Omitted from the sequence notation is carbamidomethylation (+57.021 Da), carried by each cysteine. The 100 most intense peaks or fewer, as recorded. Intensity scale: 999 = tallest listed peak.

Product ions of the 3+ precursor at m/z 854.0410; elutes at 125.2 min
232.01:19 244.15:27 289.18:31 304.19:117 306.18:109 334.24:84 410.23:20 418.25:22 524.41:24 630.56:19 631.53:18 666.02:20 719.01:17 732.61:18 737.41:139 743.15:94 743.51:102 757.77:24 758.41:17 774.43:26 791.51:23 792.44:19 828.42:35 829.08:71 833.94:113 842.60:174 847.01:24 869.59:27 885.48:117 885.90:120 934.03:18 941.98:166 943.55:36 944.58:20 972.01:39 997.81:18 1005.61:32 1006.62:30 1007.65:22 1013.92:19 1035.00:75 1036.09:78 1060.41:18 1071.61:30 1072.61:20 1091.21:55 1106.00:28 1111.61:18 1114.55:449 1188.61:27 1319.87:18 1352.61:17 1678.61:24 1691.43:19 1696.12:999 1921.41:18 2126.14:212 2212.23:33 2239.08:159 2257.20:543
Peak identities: 304.19 y2 +ER, 828.42 y13^2, 885.48 y14^2 +N, 941.98 y15^2 +L, 1035.00 y17^2 +GE, 2126.14 y18 +G, 743.15 y19^3 +T, 334.24 b2 +WF, 791.51 b7, 757.77 b13^2, 1071.61 b18^2, 2257.20 b19 +D, 737.41 y19-H2O^3, 418.25 b3-NH3, 774.43 b7-NH3, 2239.08 b19-H2O, 306.18 a2
Candidate: WFTGGELNTCYNALDYHVDER, 90%
Mods: only the fixed ones | Bond coverage: 9 of 20 | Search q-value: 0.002 | Protein: Propionate-CoA ligase (prpE2, A0A975BCD6) | Location: 47-67 | Neutral mass: 2559.101 Da

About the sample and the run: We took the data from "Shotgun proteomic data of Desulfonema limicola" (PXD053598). In terms of species, the sample is from Desulfonema limicola str. Jadebusen. For digestion, trypsin was used. Instrument = Bruker Daltonics amaZon series. Fragment m/z values are accurate only to about 0.5.